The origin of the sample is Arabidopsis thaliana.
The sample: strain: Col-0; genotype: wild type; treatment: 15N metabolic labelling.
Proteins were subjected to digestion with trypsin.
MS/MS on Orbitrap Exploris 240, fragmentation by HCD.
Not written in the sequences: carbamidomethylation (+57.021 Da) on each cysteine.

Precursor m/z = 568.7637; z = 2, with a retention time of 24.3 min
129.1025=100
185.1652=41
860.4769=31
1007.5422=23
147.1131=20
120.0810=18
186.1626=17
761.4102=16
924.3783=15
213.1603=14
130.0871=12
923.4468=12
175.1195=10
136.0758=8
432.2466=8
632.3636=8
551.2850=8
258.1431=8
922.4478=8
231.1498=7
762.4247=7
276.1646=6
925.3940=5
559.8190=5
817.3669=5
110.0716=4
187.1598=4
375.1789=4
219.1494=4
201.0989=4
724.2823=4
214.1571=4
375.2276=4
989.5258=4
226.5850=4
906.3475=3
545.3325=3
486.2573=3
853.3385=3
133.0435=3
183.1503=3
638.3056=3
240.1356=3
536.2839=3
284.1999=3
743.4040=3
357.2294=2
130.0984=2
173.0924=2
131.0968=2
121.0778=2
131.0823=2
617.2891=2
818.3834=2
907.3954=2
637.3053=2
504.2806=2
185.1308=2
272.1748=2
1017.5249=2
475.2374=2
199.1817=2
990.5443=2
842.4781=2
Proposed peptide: VIAECGNW[Dioxidation]R
Match confidence: 45%
Runners-up: none
Ion assignments:
- 185.1652: a2
- 924.3783: y7
- 213.1603: b2
- 175.1195: y1
- 375.1789: y2-H2O
- 724.2823: y5
- 906.3475: y7-H2O
- 853.3385: y6
- 133.0435: C(cam) immonium
- 284.1999: b3